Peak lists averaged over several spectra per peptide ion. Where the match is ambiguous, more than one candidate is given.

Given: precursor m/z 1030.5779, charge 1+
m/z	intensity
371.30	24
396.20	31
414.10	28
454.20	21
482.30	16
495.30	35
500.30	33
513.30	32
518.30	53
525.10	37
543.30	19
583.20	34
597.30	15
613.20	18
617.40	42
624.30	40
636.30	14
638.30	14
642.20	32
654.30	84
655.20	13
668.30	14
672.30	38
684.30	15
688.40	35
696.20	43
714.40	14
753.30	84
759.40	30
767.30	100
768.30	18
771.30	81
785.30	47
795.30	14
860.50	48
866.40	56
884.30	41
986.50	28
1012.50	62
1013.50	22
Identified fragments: 518.30 -> y4, 617.40 -> y5, 688.40 -> y6, 759.40 -> y7, 860.50 -> y8, 414.10 -> b5, 513.30 -> b6, 642.20 -> b7, 771.30 -> b8, 884.30 -> b9, 371.30 -> y3-18, 396.20 -> b5-18, 495.30 -> b6-18, 624.30 -> b7-18, 753.30 -> b8-18, 866.40 -> b9-18, 1012.50 -> parent-18
Best hit: AVTAAVEELK (99%)
PTMs: none | Calculated mass: 1029.5706 Da | Matched intensity: 53% | Taxon: Escherichia coli | Order not fixed by the main ion series: A1-V2

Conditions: Source organism: Escherichia coli. Fragmentation method: CID. Low-resolution MS/MS; allow 0.5 m/z on fragment masses.